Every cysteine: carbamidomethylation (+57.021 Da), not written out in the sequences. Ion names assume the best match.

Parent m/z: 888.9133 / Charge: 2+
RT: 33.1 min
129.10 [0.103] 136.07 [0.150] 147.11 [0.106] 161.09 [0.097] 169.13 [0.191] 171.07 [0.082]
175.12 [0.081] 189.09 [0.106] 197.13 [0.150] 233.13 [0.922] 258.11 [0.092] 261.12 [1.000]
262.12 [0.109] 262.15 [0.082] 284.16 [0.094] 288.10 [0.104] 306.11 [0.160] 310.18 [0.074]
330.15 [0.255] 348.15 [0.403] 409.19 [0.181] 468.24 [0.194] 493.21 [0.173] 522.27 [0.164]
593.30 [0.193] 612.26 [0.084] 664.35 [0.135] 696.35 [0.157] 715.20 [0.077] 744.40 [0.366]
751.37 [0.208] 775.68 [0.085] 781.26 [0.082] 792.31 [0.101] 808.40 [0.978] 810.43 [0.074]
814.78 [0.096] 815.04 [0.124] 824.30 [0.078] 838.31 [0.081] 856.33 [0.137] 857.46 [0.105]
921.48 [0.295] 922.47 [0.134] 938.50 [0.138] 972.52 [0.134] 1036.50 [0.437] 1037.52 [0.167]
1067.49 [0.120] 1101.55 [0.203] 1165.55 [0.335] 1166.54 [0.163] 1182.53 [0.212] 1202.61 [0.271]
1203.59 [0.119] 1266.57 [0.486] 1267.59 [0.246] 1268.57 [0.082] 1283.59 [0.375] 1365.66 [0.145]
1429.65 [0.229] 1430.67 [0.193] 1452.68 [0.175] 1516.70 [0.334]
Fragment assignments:
175.12: y1 +R
262.15: y2 +S
409.19: y3 +M[+15.9949]
522.27: y4 +I
593.30: y5 +A
664.35: y6 +A
751.37: y7 +S
808.40: y8 +G
921.48: y9 +I
1036.50: y10 +D
1165.55: y11 +E
1266.57: y12 +T
1429.65: y13 +Y
1516.70: y14 +S
261.12: b2 +M[+15.9949]L
348.15: b3 +S
612.26: b5 +YT
856.33: b7 +ED
1101.55: y11-CH4SO
1365.66: y13-CH4SO
197.13: b2-CH4SO
284.16: b3-CH4SO
330.15: b3-H2O
493.21: b4-H2O
838.31: b7-H2O
233.13: a2
136.07: imm Y
Top candidate: M[+15.9949]LSYTEDIGSAAIM[+15.9949]SR (confident)
PTMs: oxidation on M1 and oxidation on M14 | Formula: C73H121N19O28S2 | Share of listed intensity explained: 60% | Bonds covered: 14 of 15 | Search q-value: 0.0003 | Residues whose order the peaks leave open: M1-L2

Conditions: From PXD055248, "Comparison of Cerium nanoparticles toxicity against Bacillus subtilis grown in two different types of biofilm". The sample comes from Bacillus subtilis. Sample conditions: strain: NCIB3610. Proteins were proteolysed with trypsin. The mass spectrometer used for acquisition was Q Exactive.